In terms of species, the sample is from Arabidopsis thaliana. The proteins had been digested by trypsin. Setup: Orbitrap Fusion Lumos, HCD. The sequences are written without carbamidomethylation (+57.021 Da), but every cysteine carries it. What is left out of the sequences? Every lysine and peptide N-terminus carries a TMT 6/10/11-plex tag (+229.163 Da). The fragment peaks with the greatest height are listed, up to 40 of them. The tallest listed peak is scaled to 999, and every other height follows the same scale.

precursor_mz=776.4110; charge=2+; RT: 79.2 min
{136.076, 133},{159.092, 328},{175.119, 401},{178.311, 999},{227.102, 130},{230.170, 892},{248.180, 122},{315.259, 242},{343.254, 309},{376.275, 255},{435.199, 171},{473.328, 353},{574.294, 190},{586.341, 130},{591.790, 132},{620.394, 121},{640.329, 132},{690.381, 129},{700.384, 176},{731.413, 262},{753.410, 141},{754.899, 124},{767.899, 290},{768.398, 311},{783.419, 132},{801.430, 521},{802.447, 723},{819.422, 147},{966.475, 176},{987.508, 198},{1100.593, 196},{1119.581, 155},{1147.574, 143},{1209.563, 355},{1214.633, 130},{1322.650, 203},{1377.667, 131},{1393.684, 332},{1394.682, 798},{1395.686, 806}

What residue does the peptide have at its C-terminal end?
R = arginine.

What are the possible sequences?
LNENTWLNYR - 99%

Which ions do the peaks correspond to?
intact tag (230.170), b5 (801.430), y1 (175.119), y9 (1209.563), imm W (159.092), prec-17^2 isotope (768.398), b1 (343.254), prec-17^2 (767.899), a1 (315.259), b6 (987.508), b7 (1100.593), b4 (700.384), y7 (966.475), y3-17 (435.199), imm Y (136.076), b5-18 (783.419), b8 (1214.633), b3 (586.341)